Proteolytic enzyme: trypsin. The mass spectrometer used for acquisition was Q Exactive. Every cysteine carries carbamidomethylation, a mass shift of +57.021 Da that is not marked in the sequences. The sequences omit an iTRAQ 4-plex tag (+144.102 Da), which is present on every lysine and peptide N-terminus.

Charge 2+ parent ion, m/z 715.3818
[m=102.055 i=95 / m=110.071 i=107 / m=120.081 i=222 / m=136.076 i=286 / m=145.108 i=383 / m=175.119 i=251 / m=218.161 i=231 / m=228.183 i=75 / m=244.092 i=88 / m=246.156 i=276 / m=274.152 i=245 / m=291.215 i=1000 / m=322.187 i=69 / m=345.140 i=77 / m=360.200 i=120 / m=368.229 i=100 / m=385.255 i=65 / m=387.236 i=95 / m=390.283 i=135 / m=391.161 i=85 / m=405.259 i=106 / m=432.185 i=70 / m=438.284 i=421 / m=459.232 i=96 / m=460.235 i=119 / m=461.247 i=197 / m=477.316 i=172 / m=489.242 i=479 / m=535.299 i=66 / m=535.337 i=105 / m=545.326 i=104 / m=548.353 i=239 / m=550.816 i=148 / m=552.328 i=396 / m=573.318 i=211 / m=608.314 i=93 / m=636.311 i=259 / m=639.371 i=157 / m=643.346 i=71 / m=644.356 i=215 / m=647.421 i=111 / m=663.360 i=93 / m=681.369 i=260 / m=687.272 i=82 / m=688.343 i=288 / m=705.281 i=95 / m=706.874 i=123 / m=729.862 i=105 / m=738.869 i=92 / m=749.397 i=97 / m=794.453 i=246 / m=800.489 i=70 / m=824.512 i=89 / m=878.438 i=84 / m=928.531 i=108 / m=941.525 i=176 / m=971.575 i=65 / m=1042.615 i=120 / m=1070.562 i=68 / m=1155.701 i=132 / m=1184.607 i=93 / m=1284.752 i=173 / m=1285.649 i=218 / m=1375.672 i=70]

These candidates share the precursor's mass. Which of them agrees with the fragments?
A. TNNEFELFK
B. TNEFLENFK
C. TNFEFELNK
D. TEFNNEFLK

B = TNEFLENFK.

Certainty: 99%
Fragment assignments:
* 291.215 = y_1+
* 438.284 = y_2+
* 552.328 = y_3+
* 681.369 = y_4+
* 794.453 = y_5+
* 941.525 = y_6+
* 1070.562 = y_7+
* 1184.607 = y_8+
* 246.156 = b_1+
* 360.200 = b_2+
* 489.242 = b_3+
* 636.311 = b_4+
* 749.397 = b_5+
* 878.438 = b_6+
* 535.299 = y_3-NH3+
* 663.360 = y_4-H2O+
* 218.161 = a_1+
* 461.247 = a_3+
* 608.314 = a_4+
* 706.874 = precursor-NH3++
* 244.092 = internal NE
* 391.161 = internal NEF
* 102.055 = Imm-E
* 120.081 = Imm-F
* 145.108 = tag ion